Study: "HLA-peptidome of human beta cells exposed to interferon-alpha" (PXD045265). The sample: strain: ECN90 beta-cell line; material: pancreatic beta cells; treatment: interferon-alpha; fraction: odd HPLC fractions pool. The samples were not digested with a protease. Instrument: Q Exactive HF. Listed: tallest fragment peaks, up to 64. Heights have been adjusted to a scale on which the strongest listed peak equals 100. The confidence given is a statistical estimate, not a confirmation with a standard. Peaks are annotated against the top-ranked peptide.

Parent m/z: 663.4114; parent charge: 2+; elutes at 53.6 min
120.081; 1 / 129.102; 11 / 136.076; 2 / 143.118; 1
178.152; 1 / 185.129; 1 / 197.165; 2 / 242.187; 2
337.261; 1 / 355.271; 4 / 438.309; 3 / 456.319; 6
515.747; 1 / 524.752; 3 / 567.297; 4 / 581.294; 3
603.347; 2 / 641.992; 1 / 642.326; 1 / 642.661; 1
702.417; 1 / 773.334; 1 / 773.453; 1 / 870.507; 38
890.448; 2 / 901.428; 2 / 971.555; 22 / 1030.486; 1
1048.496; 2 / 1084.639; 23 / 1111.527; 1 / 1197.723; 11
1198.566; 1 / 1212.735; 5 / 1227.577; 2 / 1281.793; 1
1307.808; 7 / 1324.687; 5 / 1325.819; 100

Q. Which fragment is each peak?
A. y5 603.347; y6 702.417; y7 773.453; y8 870.507; y9 971.555; y10 1084.639; y11 1197.723; b2 242.187; b3 355.271; b4 456.319; b3-H2O 337.261; b4-H2O 438.309; p 1325.819

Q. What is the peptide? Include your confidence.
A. KLITPAVVSERL, 0.98

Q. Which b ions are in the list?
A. b2, b3 and b4.